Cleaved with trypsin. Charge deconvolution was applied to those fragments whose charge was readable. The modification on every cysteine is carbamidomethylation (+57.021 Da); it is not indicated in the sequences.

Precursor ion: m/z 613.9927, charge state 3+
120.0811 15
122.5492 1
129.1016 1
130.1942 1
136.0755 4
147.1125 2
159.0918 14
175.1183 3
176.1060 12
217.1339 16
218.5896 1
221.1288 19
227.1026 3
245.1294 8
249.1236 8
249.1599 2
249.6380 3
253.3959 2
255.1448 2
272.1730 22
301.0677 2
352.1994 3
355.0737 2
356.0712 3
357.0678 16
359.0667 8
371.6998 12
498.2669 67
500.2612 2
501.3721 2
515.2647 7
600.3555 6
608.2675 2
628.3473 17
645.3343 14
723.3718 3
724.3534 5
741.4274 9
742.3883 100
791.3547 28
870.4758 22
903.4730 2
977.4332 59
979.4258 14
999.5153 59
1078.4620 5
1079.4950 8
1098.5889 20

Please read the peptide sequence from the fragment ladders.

The precursor appears at m/z 613.9927 with charge 3+; its neutral mass is 1838.956 Da.

y ladder as read from the C-terminus, with water plus a proton (19.018) as the base:
y1 175.1183: +156.1005 = R
y2 272.1730: +97.0547 = P
y4 498.2669: +226.0939 = a gap that fits E + P (order open)
y5 645.3343: +147.0674 = F
y6 742.3883: +97.0540 = P
MH+ - last y ion: 1097.58 = residues left unassigned

From the N-terminus, the b series, with one proton (1.007) as its origin:
b 515.2647: +514.2574 = residues left unassigned
b 628.3473: +113.0826 = L/I
b 741.4274: +113.0801 = L/I
b 870.4758: +129.0484 = E
b 999.5153: +129.0395 = E
b 1098.5889: +99.0736 = V

These steps get as far as <gap 514.2574>LLEEVPF<gap 226.0939>PR, leaving the gaps open. Mass does not tell L from I, so L stands for either.

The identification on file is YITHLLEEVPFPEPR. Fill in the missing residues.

514.2574: YITH, 514.254 by calculation
226.0939: PE, 226.095 by calculation
The whole peptide comes to 1838.957 Da, against 1838.956 measured.

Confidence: secure, 99%
Fragment assignments:
120.0811  imm(F)
136.0755  imm(Y)
175.1183  y1
217.1339  internal PF-CO
227.1026  internal PE
245.1294  internal PF
249.1599  a2
249.6380  y4^2
255.1448  y2-NH3
272.1730  y2
352.1994  internal ITH
371.6998  y6^2
498.2669  y4
500.2612  b8^2
515.2647  b4
600.3555  a5
628.3473  b5
645.3343  y5
723.3718  y12-NH3^2
741.4274  b6
742.3883  y6
870.4758  b7
999.5153  b8
1098.5889  b9